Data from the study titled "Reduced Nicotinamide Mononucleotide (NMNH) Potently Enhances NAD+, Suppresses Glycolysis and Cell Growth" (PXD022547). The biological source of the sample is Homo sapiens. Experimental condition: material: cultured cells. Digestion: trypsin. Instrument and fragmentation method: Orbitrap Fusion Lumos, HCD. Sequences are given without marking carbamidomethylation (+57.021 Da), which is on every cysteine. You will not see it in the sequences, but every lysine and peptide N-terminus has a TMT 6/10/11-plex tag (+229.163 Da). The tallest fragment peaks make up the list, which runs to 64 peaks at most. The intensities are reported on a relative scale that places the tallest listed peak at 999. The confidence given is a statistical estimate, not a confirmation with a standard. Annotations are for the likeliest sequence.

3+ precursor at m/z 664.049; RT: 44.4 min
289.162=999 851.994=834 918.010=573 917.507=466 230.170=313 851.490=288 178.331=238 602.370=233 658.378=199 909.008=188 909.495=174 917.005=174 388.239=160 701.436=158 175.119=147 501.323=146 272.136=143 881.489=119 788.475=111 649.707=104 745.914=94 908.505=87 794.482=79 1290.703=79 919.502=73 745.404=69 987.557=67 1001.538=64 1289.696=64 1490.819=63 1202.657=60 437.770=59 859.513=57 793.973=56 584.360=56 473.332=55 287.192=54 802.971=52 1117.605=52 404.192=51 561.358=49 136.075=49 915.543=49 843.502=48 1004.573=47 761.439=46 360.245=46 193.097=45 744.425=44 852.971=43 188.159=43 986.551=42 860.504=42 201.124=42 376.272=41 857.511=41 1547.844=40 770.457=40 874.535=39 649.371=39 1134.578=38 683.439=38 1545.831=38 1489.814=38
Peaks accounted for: 175.119 y1 | 289.162 y2 | 404.192 y3 | 761.439 y4 | 874.535 y5 | 437.770 y5 2+ | 1202.657 y8 | 1289.696 y9 | 1489.814 y11 | 745.404 y11 2+ | 287.192 b1 | 388.239 b2 | 501.323 b3 | 602.370 b4 | 701.436 b5 | 788.475 b6 | 859.513 b7 | 987.557 b8 | 793.973 b11 2+ | 851.490 b12 2+ | 908.505 b13 2+ | 272.136 y2-NH3 | 744.425 y4-NH3 | 857.511 y5-NH3 | 986.551 y6-NH3 | 584.360 b4-H2O | 683.439 b5-H2O | 770.457 b6-H2O | 360.245 a2 | 473.332 a3 | 658.378 precursor-NH3 3+ | 201.124 internal TV | 230.170 tag ion | 794.482 b11 2+ isotope | 909.008 b13 2+ isotope | 1290.703 y9 isotope | 1490.819 y11 isotope
Interpretation: GTITVSAQELKDNR [99%]
Chemical formula: C79[13C]8H150N22[15N]2O28 | Monoisotopic mass: 1989.1260 Da | Intensity explained: 55% | Backbone bonds with an ion: 13 of 13 | Protein's organism: Homo sapiens